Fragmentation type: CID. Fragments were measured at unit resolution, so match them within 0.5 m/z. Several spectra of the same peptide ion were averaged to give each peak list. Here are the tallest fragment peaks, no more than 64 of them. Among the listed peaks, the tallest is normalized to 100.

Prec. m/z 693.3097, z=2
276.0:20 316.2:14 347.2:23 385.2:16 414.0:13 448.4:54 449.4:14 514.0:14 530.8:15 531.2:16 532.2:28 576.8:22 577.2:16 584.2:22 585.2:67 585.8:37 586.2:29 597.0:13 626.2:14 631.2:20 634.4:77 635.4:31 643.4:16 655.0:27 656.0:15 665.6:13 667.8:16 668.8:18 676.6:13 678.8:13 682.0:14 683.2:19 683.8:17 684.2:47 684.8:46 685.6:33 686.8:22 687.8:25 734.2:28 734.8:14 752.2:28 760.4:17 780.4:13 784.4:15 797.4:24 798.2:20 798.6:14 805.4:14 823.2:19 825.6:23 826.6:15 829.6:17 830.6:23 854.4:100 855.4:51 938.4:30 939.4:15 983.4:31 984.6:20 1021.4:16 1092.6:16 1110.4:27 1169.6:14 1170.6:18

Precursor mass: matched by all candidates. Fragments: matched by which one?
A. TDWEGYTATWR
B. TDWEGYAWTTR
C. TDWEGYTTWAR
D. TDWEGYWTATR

D, TDWEGYWTATR. b and y ions matched: 8 for A, 11 for B, 8 for C and 13 for D.

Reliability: 99%
Peak labels: y3 347.2 | b3-H2O 385.2 | y4 448.4 | y4 isotope 449.4 | b4 532.2 | y9++ 585.2 | y5 634.4 | y5 isotope 635.4 | prec-H2O++ 684.2 | b6-H2O 734.2 | b6 752.2 | y6-NH3 780.4 | y6 797.4 | y7 854.4 | y7 isotope 855.4 | b7 938.4 | b7 isotope 939.4 | y8 983.4 | y8 isotope 984.6 | b8-H2O 1021.4 | b9 1110.4 | y9 1169.6